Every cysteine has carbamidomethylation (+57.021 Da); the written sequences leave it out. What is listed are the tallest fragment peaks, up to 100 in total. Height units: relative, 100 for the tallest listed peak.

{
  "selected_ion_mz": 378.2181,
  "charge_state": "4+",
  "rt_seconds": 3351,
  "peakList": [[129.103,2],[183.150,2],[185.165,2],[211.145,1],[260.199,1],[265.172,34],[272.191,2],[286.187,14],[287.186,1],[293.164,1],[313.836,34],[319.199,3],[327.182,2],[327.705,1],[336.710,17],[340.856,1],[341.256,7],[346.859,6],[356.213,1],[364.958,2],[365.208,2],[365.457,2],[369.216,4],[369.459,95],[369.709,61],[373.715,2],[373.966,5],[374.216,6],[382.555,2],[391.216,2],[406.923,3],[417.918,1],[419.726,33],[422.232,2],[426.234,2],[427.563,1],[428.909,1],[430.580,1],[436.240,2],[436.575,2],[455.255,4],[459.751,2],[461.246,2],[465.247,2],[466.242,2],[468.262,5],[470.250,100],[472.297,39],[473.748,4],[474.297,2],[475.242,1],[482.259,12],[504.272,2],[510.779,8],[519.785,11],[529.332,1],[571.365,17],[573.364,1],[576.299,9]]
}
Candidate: KVIMVTGDHPITAK
Probability correct: 0.99
Modifications: none
Precursor error: +3.2 ppm
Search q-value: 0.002
Order not fixed by the main ion series: K1-I3, D8-H9, P10-I11, T12-A13
Ions assigned: 470.250 y_9^2+ | 472.297 b_4 | 313.836 y_9^3+ | 265.172 y_5^2+ | 419.726 y_8^2+ | 336.710 b_6^2+ | 571.365 b_5 | 286.187 b_5^2+ | 482.259 b_9-H2O^2+ | 519.785 y_10^2+ | 576.299 y_11-H2O^2+ | 510.779 y_10-H2O^2+ | 341.256 b_3 | 346.859 y_10^3+ | 374.216 prec-NH3^4+ M+1 | 373.966 prec-NH3^4+ | 455.255 b_13^3+ | 319.199 y_3 | 129.103 y_1-H2O | 391.216 y_7^2+ | 373.715 prec-H2O^4+ | 529.332 y_5 | 356.213 b_7-H2O^2+ | 327.705 b_6-H2O^2+ | 211.145 b_2-NH3

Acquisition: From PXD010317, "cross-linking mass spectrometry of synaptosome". The sample was sourced from Mus musculus. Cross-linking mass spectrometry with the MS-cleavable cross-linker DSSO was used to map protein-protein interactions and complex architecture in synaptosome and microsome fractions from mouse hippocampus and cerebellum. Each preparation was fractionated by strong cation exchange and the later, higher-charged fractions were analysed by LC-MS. Sample details: run type: fraction series; strain: C57BL/6; material: cerebellum; extract: synaptosome fraction; treatment: DSSO cross-linking; fraction: SCX fraction 19. Proteolysis was carried out with trypsin. Instrument and fragmentation method: LTQ Orbitrap Elite, CID.